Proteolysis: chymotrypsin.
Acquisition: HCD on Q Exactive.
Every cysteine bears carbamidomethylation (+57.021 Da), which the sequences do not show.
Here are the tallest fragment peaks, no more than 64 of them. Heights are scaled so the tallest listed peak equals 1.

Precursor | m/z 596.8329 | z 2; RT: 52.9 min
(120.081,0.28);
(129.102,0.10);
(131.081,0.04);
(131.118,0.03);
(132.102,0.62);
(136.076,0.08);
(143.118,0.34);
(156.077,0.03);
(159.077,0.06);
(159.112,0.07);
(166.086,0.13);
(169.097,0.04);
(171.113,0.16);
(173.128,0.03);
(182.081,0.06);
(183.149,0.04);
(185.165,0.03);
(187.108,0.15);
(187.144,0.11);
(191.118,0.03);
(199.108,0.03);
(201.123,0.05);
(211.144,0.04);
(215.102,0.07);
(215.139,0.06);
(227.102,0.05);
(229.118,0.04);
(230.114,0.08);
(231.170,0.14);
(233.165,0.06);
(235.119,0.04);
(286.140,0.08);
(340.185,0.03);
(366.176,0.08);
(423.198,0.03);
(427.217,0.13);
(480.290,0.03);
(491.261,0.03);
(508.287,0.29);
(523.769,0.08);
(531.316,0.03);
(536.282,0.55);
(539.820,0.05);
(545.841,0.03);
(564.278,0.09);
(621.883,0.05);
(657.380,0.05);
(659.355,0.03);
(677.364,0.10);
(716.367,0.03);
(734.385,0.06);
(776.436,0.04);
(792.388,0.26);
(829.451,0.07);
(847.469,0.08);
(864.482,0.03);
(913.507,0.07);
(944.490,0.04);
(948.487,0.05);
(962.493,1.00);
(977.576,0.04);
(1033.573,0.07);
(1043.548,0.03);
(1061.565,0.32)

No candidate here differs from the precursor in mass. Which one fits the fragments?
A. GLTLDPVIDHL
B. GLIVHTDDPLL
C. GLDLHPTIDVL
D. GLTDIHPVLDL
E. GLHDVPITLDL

Answer: C, GLDLHPTIDVL.

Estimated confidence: 99%
Peak identities: y1 = 132.102, y2 = 231.170, y6 = 657.380, b2 = 171.113, b3 = 286.140, b5 = 536.282, b7 = 734.385, b8 = 847.469, b9 = 962.493, b10 = 1061.565, y7-H2O = 776.436, b7-H2O = 716.367, b8-H2O = 829.451, b9-H2O = 944.490, b10-H2O = 1043.548, a2 = 143.118, a5 = 508.287, a10 = 1033.573, int(DV-CO) = 187.108, int(TI-CO) = 187.144, int(PT) = 199.108, int(LD-CO) = 201.123, int(DV) = 215.102, int(TI) = 215.139, int(LD) = 229.118, int(HP) = 235.119, int(DLH) = 366.176, int(PTID) = 427.217